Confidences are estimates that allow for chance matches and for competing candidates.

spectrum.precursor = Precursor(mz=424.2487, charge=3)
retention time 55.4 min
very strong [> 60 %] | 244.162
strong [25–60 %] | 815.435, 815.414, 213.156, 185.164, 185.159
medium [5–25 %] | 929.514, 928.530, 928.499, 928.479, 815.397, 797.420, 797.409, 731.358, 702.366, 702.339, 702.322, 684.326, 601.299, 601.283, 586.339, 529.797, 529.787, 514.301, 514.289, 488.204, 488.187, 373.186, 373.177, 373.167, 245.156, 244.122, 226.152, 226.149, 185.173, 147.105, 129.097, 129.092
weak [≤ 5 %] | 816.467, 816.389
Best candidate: VLLTLDEKDPK - 90%
Formula: C57H99N13O19; Precursor mass error: +4.9 ppm; Share of listed intensity explained: 35%; Backbone bonds with an ion: 4 of 10; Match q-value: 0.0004; Neutral mass: 1269.724 Da; Residues whose order the peaks leave open: L3-L5, D6-D9, P10-K11
Interpreted peaks: 244.162 [y_2] | 731.358 [y_6] | 529.787 [y_9++] | 586.339 [y_10++] | 213.156 [b_2] | 514.289 [b_9++] | 928.479 [y_8-NH3] | 185.164 [a_2]

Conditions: Material from Chlamydomonas reinhardtii was analysed. Cell lysis, methanol-chloroform precipitation, trypsin digestion, C18 cleanup, Fe-IMAC phosphopeptide enrichment, nanoUPLC C18 separation, TripleTOF 5600, label-free. Peptides were generated by digestion with trypsin. Instrument | TripleTOF 5600.